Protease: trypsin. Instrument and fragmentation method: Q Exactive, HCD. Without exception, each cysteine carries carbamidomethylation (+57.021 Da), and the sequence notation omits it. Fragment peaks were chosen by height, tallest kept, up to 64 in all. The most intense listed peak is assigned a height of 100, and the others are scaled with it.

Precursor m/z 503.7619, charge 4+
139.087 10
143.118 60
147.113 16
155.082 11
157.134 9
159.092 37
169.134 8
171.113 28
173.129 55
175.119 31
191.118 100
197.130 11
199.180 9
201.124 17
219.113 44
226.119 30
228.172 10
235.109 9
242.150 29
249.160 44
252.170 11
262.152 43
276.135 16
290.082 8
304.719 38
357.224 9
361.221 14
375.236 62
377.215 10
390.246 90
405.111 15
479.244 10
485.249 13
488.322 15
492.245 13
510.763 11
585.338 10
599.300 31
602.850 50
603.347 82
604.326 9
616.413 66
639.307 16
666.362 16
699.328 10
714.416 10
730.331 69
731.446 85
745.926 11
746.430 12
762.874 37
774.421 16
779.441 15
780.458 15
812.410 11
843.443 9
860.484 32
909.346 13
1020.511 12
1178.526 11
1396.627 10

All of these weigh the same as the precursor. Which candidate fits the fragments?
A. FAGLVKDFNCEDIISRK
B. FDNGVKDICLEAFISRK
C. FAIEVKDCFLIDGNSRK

A fits best. The b and y ion matches total 13 for A, 4 for B and 4 for C.

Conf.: 99%
Annotated peaks: 147.113 -> y1+, 191.118 -> a2+, 219.113 -> b2+, 242.150 -> int. AGL, 252.170 -> y4++, 276.135 -> b3+, 357.224 -> y6-H2O++, 390.246 -> y3+, 405.111 -> int. CED, 510.763 -> y8++, 616.413 -> y5+, 714.416 -> y6-NH3+, 731.446 -> y6+, 762.874 -> y12++, 812.410 -> y13++, 843.443 -> y7-NH3+, 860.484 -> y7+, 1020.511 -> y8+, 1396.627 -> b12+